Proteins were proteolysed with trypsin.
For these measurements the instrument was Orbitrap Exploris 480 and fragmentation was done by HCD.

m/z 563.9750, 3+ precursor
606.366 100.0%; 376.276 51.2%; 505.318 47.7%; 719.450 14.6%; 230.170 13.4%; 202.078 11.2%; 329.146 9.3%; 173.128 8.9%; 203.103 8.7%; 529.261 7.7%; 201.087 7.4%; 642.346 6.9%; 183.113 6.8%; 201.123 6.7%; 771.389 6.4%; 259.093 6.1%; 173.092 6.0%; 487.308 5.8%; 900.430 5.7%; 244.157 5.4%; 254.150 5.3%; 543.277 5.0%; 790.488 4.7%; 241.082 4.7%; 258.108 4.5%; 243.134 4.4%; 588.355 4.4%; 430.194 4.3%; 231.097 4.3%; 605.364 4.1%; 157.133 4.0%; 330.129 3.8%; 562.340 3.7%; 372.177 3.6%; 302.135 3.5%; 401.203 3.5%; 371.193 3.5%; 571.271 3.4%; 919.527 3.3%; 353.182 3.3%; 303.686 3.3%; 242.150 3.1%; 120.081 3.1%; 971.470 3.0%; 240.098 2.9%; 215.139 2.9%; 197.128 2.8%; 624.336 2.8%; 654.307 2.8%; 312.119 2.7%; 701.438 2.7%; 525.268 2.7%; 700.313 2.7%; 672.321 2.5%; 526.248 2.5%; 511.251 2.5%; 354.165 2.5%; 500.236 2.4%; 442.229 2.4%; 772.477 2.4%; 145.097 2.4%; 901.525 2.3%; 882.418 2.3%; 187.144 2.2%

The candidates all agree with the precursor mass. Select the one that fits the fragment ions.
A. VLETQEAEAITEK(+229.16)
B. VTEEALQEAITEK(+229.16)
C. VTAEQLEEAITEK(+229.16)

VTAEQLEEAITEK(+229.16) (C). The b and y ions that match come to 11 for A, 11 for B and 14 for C.

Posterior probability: 99%
Assigned peaks:
376.276	y1+
505.318	y2+
606.366	y3+
303.686	y3++
719.450	y4+
790.488	y5+
919.527	y6+
201.123	b2+
401.203	b4+
529.261	b5+
642.346	b6+
771.389	b7+
900.430	b8+
971.470	b9+
487.308	y2-H2O+
244.157	y2-H2O++
588.355	y3-H2O+
701.438	y4-H2O+
772.477	y5-H2O+
901.525	y6-H2O+
183.113	b2-H2O+
254.150	b3-H2O+
511.251	b5-H2O+
624.336	b6-H2O+
882.418	b8-H2O+
173.128	a2+
145.097	internal TA-CO
173.092	internal TA
187.144	internal IT-CO
197.128	internal IT-H2O
201.087	internal AE
203.103	internal TE-CO
215.139	internal IT
231.097	internal TE
240.098	internal EQ-H2O
241.082	internal EE-H2O
242.150	internal QL
243.134	internal LE
258.108	internal EQ
259.093	internal EE
302.135	internal TAE
312.119	internal EEA-H2O
329.146	internal AEQ
330.129	internal EEA
353.182	internal EQL-H2O
354.165	internal LEE-H2O
371.193	internal EQL
372.177	internal LEE
430.194	internal TAEQ
442.229	internal AEQL
500.236	internal EQLE
230.170	intact tag